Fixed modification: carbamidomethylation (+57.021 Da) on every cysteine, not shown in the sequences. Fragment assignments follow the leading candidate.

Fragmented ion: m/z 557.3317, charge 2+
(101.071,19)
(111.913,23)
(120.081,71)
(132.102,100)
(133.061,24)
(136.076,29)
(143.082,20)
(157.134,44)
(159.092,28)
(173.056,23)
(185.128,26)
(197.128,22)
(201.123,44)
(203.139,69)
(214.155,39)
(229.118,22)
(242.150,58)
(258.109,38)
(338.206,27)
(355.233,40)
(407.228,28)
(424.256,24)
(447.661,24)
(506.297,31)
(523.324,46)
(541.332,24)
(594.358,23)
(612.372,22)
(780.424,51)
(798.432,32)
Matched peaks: 101.07 a1 | 132.10 y1 | 143.08 internal-AA | 185.13 y2-H2O | 201.12 internal-LS | 203.14 y2 | 214.16 a2 | 229.12 internal-DL | 242.15 b2 | 258.11 internal-AAD | 338.21 b3-NH3 | 355.23 b3 | 424.26 b4-H2O | 523.32 b5-H2O | 541.33 b5 | 594.36 b6-H2O | 612.37 b6 | 780.42 b8-H2O | 798.43 b8
Candidates: {"QLLSVAADLAL": "99%"}
Formula: C50H88N12O16 | Precursor mass error: +4.2 ppm | Matched intensity: 68% | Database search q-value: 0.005 | From protein: Na+/H+ antiporter (NaH1, Q6VYY4) | Taxon: Synechococcus elongatus | Neutral mass: 1112.649 Da

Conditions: Sample from Synechococcus elongatus PCC 7942 = FACHB-805. The peptides result from digestion with trypsin. Recorded on Q Exactive.